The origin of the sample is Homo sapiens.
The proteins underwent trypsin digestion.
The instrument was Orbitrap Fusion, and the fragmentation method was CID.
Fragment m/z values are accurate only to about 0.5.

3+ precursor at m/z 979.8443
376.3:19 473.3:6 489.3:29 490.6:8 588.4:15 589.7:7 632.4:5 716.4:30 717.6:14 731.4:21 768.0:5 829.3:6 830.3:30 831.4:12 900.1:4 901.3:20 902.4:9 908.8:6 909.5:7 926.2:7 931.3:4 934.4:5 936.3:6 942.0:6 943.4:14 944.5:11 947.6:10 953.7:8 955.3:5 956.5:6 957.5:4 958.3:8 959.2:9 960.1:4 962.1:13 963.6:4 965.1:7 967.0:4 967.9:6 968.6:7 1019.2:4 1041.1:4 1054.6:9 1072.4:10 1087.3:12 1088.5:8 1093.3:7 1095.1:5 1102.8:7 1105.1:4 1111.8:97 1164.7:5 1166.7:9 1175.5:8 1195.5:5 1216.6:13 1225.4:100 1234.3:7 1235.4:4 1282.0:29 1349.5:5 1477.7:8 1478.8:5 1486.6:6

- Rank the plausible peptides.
    [+229.1629]-TSDVVVAGEFDQGSDEENIQVLK[+229.1629], secure

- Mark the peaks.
  376.3	y1
489.3	y2
588.4	y3
716.4	y4
829.3	y5
943.4	y6
1072.4	y7
1019.2	y16^2+
632.4	b4
830.3	b6
901.3	b7
958.3	b8
1087.3	b9
1349.5	b11
1477.7	b12
768.0	b13^2+
1111.8	b19^2+
1175.5	b20^2+
1225.4	b21^2+
1282.0	b22^2+
1166.7	b20-H2O^2+
731.4	b5 or y11^2+
831.4	b6 isotope
902.4	b7 isotope
1478.8	b12 isotope

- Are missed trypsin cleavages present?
  None present.